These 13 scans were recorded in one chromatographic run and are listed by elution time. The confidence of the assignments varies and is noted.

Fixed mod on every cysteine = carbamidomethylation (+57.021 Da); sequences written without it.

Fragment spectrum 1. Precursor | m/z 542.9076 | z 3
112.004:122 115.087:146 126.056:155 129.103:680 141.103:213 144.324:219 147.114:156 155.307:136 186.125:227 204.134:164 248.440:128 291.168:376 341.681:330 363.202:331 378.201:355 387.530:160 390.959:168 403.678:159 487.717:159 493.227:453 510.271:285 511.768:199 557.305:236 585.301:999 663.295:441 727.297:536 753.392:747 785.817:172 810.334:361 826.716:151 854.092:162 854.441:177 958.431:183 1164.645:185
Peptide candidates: {"LGREEPAM(+15.99)SM(+15.99)DSSGK": 0.99}
Molecular formula: C63H107N19O27S2; Mass error: -1.0 ppm; Explained intensity: 63%
Peak assignments: b_5 585.301; b_7 753.392; y_1-H2O 129.103; y_7 727.297; y_5 493.227; y_7-CH4SO 663.295; y_3 291.168; y_8-CH4SO 810.334; y_4 378.201; b_6 2+ 341.681; a_5 557.305; y_2-H2O 186.125; y_2 204.134; y_1 147.114

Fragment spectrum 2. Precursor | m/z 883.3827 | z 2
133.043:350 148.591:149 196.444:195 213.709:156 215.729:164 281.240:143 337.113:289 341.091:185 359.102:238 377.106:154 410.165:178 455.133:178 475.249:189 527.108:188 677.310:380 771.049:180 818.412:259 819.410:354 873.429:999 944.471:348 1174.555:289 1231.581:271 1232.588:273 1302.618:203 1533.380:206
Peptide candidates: {"ESCSAGTEAPVSDGAAEK": 0.90}
Molecular formula: C69H112N20O32S; Mass error: +2.1 ppm; Explained intensity: 57%
Peak assignments: y_9 873.429; y_7 677.310; imm. C(cam) 133.043; y_10 944.471; y_12 1174.555; y_13 M+1 1232.588; y_13 1231.581; b_3-H2O 359.102; y_14 1302.618; y_5 475.249; b_3 377.106

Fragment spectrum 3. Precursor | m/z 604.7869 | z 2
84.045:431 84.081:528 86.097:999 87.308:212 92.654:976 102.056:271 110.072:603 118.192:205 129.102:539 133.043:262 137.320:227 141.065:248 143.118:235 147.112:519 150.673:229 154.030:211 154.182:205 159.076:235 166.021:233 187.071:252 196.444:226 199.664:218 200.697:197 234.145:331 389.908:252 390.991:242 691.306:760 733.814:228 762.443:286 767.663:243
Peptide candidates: unassigned

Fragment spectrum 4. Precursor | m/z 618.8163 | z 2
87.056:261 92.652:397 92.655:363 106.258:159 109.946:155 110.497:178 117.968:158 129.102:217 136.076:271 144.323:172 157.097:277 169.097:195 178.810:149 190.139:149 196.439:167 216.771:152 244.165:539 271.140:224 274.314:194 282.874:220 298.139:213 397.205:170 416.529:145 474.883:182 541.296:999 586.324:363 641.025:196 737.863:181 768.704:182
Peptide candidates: {"VGNYYVPAEPK": 0.90}
Molecular formula: C58H85N13O17; Mass error: -0.5 ppm; Explained intensity: 44%
Peak assignments: y_5 541.296; y_2 244.165; b_2 157.097; imm. Y 136.076; imm. N 87.056; b_3 271.140; a_2 129.102; internal PAE 298.139; internal VPAE 397.205

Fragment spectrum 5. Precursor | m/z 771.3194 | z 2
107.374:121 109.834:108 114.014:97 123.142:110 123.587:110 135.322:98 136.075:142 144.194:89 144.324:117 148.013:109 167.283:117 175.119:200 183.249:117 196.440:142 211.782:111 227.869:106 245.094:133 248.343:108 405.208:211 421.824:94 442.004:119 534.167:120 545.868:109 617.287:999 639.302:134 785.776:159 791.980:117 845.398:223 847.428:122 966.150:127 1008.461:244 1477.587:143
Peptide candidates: {"M(+15.99)PECYLDPDTER": 0.99}
Molecular formula: C63H96N16O25S2; Mass error: +4.4 ppm; Explained intensity: 45%
Peak assignments: y_5 617.287; y_8 1008.461; y_7 845.398; y_3 405.208; y_1 175.119; imm. Y 136.075; b_2 245.094; b_4 534.167

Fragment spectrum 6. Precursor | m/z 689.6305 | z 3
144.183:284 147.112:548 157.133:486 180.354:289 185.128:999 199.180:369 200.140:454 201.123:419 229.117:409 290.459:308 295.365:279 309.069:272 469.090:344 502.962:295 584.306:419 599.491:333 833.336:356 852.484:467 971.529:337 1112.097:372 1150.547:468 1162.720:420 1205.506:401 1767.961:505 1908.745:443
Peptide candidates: none found

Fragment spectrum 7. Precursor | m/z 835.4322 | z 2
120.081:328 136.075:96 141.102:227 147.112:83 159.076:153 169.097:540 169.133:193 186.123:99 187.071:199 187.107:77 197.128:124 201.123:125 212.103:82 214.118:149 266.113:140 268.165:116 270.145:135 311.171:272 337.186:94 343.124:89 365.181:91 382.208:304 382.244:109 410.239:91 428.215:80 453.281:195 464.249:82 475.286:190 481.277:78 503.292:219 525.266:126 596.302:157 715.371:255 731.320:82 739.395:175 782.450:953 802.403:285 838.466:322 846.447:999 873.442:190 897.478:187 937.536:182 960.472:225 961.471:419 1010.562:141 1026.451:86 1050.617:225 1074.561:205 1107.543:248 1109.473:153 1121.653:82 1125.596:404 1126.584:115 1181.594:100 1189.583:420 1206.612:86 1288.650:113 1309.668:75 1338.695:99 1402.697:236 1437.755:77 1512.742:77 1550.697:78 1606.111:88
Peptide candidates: no reliable match

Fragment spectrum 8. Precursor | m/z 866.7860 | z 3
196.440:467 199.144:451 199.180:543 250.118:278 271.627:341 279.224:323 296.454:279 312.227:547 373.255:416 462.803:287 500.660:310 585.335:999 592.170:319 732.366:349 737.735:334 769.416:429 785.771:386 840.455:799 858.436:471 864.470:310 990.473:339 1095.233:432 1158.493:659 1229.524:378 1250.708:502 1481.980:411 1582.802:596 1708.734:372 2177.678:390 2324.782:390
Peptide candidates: {"VVILPDRQEVTSEDLATM(+15.99)PDVVR": 0.90}
Molecular formula: C111H188N30O39S; Mass error: -0.3 ppm; Explained intensity: 34%
Peak assignments: y_5 585.335; y_8-CH4SO 840.455; b_3 312.227; b_11 1250.708; b_2 199.144; y_7-CH4SO 769.416; y_3 373.255; y_6 732.366

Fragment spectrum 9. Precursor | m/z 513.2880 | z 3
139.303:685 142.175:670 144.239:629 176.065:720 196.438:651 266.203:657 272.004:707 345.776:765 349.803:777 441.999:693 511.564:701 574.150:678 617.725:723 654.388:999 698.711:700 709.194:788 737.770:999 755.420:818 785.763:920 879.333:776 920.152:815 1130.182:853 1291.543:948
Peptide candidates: {"VRGIVEESVTGVHR": 0.60, "none of these": 0.40}
Peak assignments: b_6 654.388; y_7 755.420

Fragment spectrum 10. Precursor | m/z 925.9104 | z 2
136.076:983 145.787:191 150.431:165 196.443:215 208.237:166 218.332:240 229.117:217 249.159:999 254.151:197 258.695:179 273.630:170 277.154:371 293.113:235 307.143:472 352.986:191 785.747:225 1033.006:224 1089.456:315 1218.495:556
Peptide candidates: {"LYENIEFDLDEYCK": 0.90}
Molecular formula: C83H119N17O29S; Mass error: -1.0 ppm; Explained intensity: 66%
Peak assignments: a_2 249.159; imm. Y 136.076; y_9 1218.495; y_2 307.143; b_2 277.154; y_8 1089.456; internal YE 293.113; internal DL 229.117

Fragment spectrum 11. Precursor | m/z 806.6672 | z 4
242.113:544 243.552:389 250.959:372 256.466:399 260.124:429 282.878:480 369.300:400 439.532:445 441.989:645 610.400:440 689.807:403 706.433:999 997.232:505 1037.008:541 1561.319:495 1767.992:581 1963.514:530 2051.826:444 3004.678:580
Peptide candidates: unknown

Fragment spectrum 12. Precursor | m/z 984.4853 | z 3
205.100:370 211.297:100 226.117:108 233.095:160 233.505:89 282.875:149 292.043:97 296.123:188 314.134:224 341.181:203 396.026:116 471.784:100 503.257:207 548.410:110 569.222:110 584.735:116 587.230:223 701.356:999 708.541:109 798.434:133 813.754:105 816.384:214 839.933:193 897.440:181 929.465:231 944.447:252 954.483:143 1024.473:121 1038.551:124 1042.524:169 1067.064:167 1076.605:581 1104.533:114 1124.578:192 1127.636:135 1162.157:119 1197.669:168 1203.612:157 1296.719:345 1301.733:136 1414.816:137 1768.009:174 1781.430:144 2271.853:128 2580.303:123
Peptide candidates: {"TMPTDSADLLLDAQAATGHIIDPTNNQK": 0.90}
Molecular formula: C124H203N35O46S; Mass error: -0.0 ppm; Explained intensity: 44%
Peak assignments: y_6 701.356; a_2 205.100; y_8 929.465; internal PTD 314.134; internal PTDSAD 587.230; y_7 816.384; y_4 503.257; y_16 2+ 839.933; y_21 2+ 1124.578; internal PTD-H2O 296.123; y_17 2+ 897.440; y_20 2+ 1067.064; b_2 233.095; y_23 2+ 1203.612

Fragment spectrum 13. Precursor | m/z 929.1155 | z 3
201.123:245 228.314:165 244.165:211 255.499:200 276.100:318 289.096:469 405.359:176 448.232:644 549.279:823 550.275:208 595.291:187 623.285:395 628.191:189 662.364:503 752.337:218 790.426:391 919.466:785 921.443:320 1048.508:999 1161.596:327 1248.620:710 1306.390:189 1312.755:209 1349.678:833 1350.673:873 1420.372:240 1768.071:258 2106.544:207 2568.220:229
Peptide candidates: {"YAM(+15.99)QLQGLQCQVTSLEEQLTCLR": 0.99}
Molecular formula: C116H193N33O40S3; Mass error: +0.1 ppm; Explained intensity: 77%
Peak assignments: y_8 1048.508; y_11 M+1 1350.673; y_11 1349.678; y_4 549.279; y_7 919.466; y_10 1248.620; y_3 448.232; y_5 662.364; internal QC 289.096; b_5 623.285; y_6 790.426; y_9 1161.596; b_8 921.443; internal M(+15.99)Q 276.100; internal VT 201.123; a_5 595.291

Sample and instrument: The biological material was derived from Sparus aurata. Sample conditions: material: skin mucus; treatment: hypoxia. Digest: trypsin. Measurements were performed with Q Exactive as the instrument.